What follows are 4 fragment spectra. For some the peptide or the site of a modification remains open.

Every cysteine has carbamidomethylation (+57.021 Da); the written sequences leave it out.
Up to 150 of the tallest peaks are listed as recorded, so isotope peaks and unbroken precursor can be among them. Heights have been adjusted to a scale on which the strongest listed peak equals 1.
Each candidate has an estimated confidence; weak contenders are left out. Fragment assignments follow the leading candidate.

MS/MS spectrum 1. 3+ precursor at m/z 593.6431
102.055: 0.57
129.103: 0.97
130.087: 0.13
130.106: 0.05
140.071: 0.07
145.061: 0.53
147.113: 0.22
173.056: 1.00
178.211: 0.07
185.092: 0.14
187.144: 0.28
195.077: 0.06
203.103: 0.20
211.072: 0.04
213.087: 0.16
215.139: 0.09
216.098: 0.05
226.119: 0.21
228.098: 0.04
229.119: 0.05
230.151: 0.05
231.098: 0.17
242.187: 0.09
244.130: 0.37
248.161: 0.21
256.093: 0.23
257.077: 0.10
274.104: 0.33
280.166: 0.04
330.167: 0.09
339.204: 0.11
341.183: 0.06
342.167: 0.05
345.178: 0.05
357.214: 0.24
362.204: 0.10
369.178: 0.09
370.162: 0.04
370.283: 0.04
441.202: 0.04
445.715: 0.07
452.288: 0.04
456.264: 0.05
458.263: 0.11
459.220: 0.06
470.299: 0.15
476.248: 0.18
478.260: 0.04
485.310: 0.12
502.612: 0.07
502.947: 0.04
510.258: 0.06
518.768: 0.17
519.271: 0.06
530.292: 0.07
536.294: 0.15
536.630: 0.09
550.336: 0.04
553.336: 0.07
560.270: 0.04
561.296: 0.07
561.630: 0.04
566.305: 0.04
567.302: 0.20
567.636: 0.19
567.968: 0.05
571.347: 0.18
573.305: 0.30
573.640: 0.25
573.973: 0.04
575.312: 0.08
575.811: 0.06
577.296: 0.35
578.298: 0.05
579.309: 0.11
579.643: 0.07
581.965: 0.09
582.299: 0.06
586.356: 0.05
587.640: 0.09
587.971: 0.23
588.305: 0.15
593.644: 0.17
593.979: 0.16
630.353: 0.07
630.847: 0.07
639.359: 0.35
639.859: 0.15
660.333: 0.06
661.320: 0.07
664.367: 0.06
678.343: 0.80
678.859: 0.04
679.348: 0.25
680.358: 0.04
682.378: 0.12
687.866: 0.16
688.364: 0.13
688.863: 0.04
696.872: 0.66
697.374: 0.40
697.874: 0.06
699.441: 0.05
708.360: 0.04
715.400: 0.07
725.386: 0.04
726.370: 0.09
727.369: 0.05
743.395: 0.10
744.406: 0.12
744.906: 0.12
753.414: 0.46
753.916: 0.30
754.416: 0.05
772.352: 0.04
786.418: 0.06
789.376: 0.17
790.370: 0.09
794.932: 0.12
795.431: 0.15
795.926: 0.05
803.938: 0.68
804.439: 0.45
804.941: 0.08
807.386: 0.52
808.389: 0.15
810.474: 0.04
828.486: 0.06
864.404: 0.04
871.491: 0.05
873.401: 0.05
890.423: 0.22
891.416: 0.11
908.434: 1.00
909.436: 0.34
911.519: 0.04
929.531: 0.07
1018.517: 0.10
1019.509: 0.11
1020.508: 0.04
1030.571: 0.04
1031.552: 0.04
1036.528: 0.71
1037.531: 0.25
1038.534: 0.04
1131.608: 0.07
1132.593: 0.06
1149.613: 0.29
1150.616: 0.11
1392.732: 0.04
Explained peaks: 147.113: y1; 248.161: y2; 362.204: y3; 476.248: y4; 577.296: y5; 678.343: y6; 807.386: y7; 908.434: y8; 1036.528: y9; 518.768: y9 2+; 1149.613: y10; 575.312: y10 2+; 639.359: y11 2+; 1392.732: y12; 696.872: y12 2+; 753.414: y13 2+; 502.612: y13 3+; 803.938: y14 2+; 536.294: y14 3+; 129.103: y1-H2O; 130.087: y1-NH3; 230.151: y2-H2O; 345.178: y3-NH3; 459.220: y4-NH3; 560.270: y5-NH3; 660.333: y6-H2O; 661.320: y6-NH3; 789.376: y7-H2O; 890.423: y8-H2O; 445.715: y8-H2O 2+; 1018.517: y9-H2O; 1019.509: y9-NH3; 510.258: y9-NH3 2+; 1131.608: y10-H2O; 1132.593: y10-NH3; 566.305: y10-H2O 2+; 630.353: y11-H2O 2+; 630.847: y11-NH3 2+; 687.866: y12-H2O 2+; 744.406: y13-H2O 2+; 794.932: y14-H2O 2+; 795.431: y14-NH3 2+; 587.640: prec-NH3 3+; 185.092: int(TT-H2O); 187.144: int(TL-CO); 203.103: int(TT); 213.087: int(TE-H2O); 215.139: int(TL); 216.098: int(TN); 229.119: int(LD); 231.098: int(TE); 242.187: int(KI); 244.130: int(DK); 330.167: int(TLD); 357.214: int(LDK); 370.283: int(KIK); 458.263: int(TLDK); 470.299: int(LDKI); 485.310: int(DKIK); 102.055: imm. E; 130.106: y1-H2O isotope; 502.947: y13 3+ isotope; 519.271: y9 2+ isotope; 536.630: y14 3+ isotope; 575.811: y10 2+ isotope; 578.298: y5 isotope; 587.971: prec-NH3 3+ isotope; 588.305: prec-NH3 3+ 2nd isotope; 639.859: y11 2+ isotope; 679.348: y6 isotope; 680.358: y6 2nd isotope; 688.364: y12-H2O 2+ isotope; 688.863: y12-H2O 2+ 2nd isotope; 697.374: y12 2+ isotope; 697.874: y12 2+ 2nd isotope; 744.906: y13-H2O 2+ isotope; 753.916: y13 2+ isotope; 754.416: y13 2+ 2nd isotope; 790.370: y7-H2O isotope; 795.926: y14-NH3 2+ isotope; 804.439: y14 2+ isotope; 804.941: y14 2+ 2nd isotope; 808.389: y7 isotope; 891.416: y8-H2O isotope; 909.436: y8 isotope; 1020.508: y9-NH3 isotope; 1037.531: y9 isotope; 1038.534: y9 2nd isotope; 1150.616: y10 isotope
Peptide call: (+42.01)-ETLDKIKTETTNNTK via the M+1 peak [very strong]
PTMs: acetylation on the N-terminus

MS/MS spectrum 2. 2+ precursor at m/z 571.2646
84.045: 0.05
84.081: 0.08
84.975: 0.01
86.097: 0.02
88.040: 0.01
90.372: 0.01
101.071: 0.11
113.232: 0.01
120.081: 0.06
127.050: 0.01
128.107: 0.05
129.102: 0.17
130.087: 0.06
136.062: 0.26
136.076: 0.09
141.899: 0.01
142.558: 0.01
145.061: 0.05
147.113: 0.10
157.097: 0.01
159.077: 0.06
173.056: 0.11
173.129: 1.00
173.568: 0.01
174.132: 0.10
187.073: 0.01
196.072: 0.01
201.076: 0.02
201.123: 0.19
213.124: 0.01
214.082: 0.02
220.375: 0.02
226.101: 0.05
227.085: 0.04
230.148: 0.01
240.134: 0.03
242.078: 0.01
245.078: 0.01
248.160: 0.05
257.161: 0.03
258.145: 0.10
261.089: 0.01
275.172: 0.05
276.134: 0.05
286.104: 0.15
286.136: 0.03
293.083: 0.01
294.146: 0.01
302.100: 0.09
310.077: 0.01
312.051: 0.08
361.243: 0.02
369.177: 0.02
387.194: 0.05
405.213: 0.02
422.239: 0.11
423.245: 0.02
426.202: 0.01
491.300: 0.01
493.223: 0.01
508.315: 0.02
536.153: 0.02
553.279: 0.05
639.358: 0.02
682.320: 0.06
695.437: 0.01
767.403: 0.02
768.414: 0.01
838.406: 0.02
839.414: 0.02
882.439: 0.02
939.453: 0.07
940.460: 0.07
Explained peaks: 147.113: y1; 248.160: y2; 361.243: y3; 508.315: y4; 639.358: y5; 767.403: y7; 882.439: y8; 173.056: b2; 129.102: y1-H2O; 130.087: y1-NH3; 230.148: y2-H2O; 242.078: b3-H2O; 88.040: a1; 145.061: a2; 84.081: imm. K-NH3; 86.097: imm. L/I; 120.081: imm. F; 768.414: y7 isotope
Peptide call: DGSN(+0.98)GAMFLTK [very strong]
PTMs: deamidation on N4

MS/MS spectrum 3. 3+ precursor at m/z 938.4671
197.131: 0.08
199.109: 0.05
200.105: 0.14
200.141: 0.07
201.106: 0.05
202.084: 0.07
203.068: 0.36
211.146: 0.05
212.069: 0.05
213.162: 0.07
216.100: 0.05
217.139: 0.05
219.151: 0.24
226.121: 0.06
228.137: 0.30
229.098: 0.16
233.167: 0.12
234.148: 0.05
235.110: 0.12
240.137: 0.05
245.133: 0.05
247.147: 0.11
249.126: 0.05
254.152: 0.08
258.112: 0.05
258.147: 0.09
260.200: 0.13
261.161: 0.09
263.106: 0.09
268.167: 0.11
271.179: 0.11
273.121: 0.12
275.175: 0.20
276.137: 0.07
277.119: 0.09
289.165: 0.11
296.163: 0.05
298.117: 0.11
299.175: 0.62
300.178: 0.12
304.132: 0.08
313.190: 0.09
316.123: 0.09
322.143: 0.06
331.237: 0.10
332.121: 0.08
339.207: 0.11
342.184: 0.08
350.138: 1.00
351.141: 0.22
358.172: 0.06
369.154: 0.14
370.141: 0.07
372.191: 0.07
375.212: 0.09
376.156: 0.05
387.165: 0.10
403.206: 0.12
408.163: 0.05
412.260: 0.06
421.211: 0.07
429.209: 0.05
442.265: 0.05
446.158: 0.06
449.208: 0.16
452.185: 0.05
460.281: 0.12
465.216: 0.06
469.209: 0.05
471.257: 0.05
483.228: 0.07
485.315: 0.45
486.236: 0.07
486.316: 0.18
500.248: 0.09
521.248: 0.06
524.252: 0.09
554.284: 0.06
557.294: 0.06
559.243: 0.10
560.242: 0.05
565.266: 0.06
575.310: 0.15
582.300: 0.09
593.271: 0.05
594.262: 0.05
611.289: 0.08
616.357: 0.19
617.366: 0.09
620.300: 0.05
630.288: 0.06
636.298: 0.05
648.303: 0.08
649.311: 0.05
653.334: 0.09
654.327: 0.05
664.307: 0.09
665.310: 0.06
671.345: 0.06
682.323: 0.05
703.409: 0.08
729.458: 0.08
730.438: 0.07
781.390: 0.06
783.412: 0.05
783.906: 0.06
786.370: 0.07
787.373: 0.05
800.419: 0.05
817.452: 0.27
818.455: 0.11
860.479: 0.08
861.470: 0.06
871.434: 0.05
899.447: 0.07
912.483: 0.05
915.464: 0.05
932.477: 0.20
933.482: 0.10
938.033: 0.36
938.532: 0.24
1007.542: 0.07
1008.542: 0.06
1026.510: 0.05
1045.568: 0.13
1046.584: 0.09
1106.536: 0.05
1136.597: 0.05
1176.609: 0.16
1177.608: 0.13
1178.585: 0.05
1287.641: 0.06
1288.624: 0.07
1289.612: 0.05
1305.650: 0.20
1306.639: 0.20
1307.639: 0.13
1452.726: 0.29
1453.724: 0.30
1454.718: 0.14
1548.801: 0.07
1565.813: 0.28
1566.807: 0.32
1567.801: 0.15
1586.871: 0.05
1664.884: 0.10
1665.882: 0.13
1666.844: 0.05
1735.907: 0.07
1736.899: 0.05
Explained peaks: none made
Peptide call: unassigned

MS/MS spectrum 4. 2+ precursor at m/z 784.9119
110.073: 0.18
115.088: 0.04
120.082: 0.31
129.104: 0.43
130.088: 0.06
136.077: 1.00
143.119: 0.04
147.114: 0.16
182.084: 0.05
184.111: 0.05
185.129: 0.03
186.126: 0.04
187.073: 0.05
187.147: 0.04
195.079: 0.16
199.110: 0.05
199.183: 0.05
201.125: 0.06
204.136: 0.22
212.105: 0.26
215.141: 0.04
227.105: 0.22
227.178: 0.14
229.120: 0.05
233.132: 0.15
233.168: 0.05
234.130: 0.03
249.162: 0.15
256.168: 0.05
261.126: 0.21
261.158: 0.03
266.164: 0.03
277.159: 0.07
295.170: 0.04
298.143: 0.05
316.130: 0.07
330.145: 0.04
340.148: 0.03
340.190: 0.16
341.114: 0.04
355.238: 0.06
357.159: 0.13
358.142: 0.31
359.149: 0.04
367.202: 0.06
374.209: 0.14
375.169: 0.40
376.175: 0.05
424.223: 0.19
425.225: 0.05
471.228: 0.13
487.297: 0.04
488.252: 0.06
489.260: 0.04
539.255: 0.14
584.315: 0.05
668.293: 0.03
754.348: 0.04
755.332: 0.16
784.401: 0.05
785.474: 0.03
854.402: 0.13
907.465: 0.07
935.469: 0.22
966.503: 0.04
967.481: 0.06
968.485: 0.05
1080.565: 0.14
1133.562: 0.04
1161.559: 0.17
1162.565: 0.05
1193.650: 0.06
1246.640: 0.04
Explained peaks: 147.114: y1; 204.136: y2; 367.202: y3; 424.223: y4; 539.255: y5; 668.293: y6; 755.332: y7; 854.402: y8; 967.481: y9; 1080.565: y10; 1193.650: y11; 212.105: b2; 375.169: b3; 488.252: b4; 129.104: y1-H2O; 130.088: y1-NH3; 186.126: y2-H2O; 195.079: b2-NH3; 357.159: b3-H2O; 358.142: b3-NH3; 471.228: b4-NH3; 584.315: b5-NH3; 184.111: a2; 784.401: prec 2+; 199.183: int(LL-CO); 227.178: int(LL); 233.132: int(PY-CO); 249.162: int(YL-CO); 261.126: int(PY); 277.159: int(YL); 374.209: int(PYL); 487.297: int(PYLL); 136.077: imm. Y; 359.149: b3-NH3 isotope; 376.175: b3 isotope; 425.225: y4 isotope; 489.260: b4 isotope; 968.485: y9 isotope
Peptide call: NPYLLIVSEN(+0.98)GYGK via the M+1 peak [very strong]
PTMs: deamidation on N10

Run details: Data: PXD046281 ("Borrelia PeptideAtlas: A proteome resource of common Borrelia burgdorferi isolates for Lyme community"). Sample source (organism): Borreliella burgdorferi. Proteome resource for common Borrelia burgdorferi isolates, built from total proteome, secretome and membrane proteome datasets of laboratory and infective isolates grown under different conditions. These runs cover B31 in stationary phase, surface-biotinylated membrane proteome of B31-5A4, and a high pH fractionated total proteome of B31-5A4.